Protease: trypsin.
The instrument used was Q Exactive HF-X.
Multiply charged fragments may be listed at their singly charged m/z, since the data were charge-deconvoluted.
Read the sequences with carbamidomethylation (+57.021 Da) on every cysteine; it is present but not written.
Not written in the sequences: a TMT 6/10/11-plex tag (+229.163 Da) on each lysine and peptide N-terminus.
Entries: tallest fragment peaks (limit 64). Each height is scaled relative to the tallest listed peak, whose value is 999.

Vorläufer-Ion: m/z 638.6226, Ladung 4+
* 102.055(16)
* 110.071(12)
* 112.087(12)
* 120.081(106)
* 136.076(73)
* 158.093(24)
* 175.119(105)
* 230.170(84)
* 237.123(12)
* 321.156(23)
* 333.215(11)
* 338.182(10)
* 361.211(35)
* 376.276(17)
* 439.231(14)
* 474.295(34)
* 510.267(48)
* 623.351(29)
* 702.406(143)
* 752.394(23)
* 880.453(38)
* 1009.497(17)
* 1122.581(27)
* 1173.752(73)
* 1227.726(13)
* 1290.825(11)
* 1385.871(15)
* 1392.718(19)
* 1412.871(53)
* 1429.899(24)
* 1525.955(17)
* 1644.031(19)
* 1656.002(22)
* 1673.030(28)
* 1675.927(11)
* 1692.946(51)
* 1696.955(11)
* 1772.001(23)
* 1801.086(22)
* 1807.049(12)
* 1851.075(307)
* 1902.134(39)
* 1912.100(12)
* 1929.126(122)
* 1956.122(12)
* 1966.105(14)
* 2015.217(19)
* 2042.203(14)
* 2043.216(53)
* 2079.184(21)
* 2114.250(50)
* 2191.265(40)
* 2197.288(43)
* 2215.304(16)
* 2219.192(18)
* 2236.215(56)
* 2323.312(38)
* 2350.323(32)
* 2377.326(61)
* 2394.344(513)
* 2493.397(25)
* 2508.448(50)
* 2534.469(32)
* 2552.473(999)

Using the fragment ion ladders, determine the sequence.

The precursor, m/z 638.6226 with charge state 4+, has neutral mass 2550.461 Da.

y ladder from the C-terminus, baseline water + proton = 19.018:
y1 175.119: +156.101 = R
y2 338.182: +163.063 = Y
y3 439.231: +101.049 = T
y4 510.267: +71.036 = A
y5 623.351: +113.084 = L/I
y6 752.394: +129.043 = E
y7 880.453: +128.059 = Q
y8 1009.497: +129.044 = E
y9 1122.581: +113.084 = L/I
y ion 2191.265: +1068.684 = residues not identified by this step
Gap between the last y ion and the whole peptide (MH+): 360.20 = M with the terminal +229.16

We read the b series from the N-terminus, starting from a proton (1.007):
b1 361.211: +360.204 = M with the terminal +229.16
b2 474.295: +113.084 = L/I
b4 702.406: +228.111 = possibly D + L/I, or E + V, or M + P
b ion 1429.899: +727.493 = residues not identified by this step
b ion 1929.126: +499.227 = residues not identified by this step
b ion 2042.203: +113.077 = L/I

Partial sequence: ML<gap 228.111><gap 727.493>LEQELATYR. L stands for leucine or isoleucine, which have the same mass.

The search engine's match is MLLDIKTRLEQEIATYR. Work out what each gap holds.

LD weighs 228.111, for the gap of 228.111.
IK(tmt)TR weighs 727.491, for the gap of 727.493.
Whole peptide: calculated 2550.461 Da, measured 2550.461.

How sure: 99%
Fragment annotation: 102.06 is Imm-E | 112.09 is Imm-R-NH3 | 136.08 is Imm-Y | 158.09 is y1-NH3 | 175.12 is y1 | 230.17 is tag ion | 321.16 is y2-NH3 | 333.22 is a1 | 338.18 is y2 | 361.21 is b1 | 439.23 is y3 | 474.30 is b2 | 510.27 is y4 | 623.35 is y5 | 702.41 is b4 | 752.39 is y6 | 880.45 is y7 | 1009.50 is y8 | 1122.58 is y9 | 1412.87 is b8-NH3 | 1429.90 is b8 | 1525.96 is b9-NH3 | 1912.10 is b12-NH3 | 1929.13 is b12 | 2042.20 is b13 | 2191.27 is y16